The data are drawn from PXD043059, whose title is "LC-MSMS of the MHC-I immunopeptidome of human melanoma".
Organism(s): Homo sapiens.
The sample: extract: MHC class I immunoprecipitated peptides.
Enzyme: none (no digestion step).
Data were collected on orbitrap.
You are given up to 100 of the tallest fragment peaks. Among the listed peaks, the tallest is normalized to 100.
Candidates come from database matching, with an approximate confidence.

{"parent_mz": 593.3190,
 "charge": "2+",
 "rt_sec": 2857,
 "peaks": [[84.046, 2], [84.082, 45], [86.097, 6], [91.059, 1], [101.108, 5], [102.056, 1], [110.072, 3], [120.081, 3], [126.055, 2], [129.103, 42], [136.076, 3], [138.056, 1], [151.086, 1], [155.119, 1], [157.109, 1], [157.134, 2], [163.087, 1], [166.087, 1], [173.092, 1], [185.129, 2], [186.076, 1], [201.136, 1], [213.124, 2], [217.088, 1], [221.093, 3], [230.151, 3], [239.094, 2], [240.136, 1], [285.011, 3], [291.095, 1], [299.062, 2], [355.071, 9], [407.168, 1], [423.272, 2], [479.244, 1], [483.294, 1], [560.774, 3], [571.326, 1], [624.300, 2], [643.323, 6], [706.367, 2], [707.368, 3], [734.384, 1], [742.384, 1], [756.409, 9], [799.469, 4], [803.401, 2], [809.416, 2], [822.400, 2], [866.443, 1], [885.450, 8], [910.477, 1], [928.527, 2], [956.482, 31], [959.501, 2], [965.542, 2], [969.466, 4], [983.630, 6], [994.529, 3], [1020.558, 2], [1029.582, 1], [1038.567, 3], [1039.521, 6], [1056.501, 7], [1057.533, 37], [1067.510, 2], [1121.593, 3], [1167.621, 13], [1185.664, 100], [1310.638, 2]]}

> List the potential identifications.
1. KTAEIYRASF (0.99)

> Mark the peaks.
mz,ion
166.087,y1
643.323,y5
756.409,y6
885.450,y7
956.482,y8
1057.533,y9
230.151,b2
1020.558,b9
1039.521,y9-H2O
213.124,b2-NH3
101.108,a1
84.046,imm. E-H2O
84.082,imm. K-NH3
86.097,imm. L/I
102.056,imm. E
120.081,imm. F
136.076,imm. Y

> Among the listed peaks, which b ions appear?
b2 and b9.

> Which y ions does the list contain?
y1, y5, y6, y7, y8 and y9.

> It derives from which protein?
Protein N-terminal asparagine amidohydrolase (NTAN1, Q96AB6), residues 185 to 194.

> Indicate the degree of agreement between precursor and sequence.
The theoretical value, m/z 593.3168, yields a relative error of +3.8 ppm.